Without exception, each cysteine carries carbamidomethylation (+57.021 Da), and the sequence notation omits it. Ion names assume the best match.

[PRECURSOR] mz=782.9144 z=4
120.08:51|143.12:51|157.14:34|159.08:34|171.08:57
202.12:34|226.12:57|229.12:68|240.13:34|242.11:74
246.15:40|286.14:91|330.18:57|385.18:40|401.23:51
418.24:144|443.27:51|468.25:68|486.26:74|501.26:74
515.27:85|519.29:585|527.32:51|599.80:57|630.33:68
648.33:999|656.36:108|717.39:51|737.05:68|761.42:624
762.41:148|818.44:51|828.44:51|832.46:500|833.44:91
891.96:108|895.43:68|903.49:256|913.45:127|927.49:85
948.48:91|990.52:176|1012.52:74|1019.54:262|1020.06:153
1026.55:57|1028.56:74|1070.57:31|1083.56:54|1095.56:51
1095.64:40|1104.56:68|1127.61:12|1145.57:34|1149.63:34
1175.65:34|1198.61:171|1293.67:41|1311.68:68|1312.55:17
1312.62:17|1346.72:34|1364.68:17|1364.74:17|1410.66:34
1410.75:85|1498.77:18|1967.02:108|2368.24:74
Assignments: 418.24 -> y4, 519.29 -> y5 +T, 648.33 -> y6 +E, 761.42 -> y7 +I, 832.46 -> y8 +A, 903.49 -> y9 +A, 990.52 -> y10 +S, 1346.72 -> y14, 286.14 -> b3 +GLD, 527.32 -> b5 +IK, 913.45 -> b8 +QEE, 1026.55 -> b9 +L, 1083.56 -> b10 +G, 1198.61 -> b11 +D, 599.80 -> b11++, 1311.68 -> b12 +L, 1410.75 -> b13 +V, 891.96 -> b16++ +DKE, 1967.02 -> b18 +LA, 656.36 -> b18+++, 1019.54 -> b19++ +A, 2368.24 -> b23, 330.18 -> y3-NH3, 630.33 -> y6-H2O, 1145.57 -> y12-NH3, 1293.67 -> b12-H2O, 818.44 -> b15-H2O++, 1104.56 -> b21-H2O++, 143.12 -> a2, 159.08 -> internal-SA, 229.12 -> internal-LD
Ranking:
1) GLDIKQEELGDLVDKELAATSAAIETATAR [secure, 99%]
Modifications: none
Chemical formula: C133H226N36O50
Theoretical neutral mass: 3127.6249 Da
Mass error: +1.2 ppm
Share of listed intensity explained: 71%
Bonds covered: 18 of 29
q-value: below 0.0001
Species: Sus scrofa
Order not shown by the fragments: G1-D3, I4-K5, Q6-E8, D14-E16, L17-A18, A27-R30

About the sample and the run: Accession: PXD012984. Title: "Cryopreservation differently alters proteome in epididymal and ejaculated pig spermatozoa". The sample was obtained from Sus scrofa domesticus. Conditions of this sample: material: spermatozoa. Digestion of the proteins employed trypsin. Acquisition was done on TripleTOF 5600.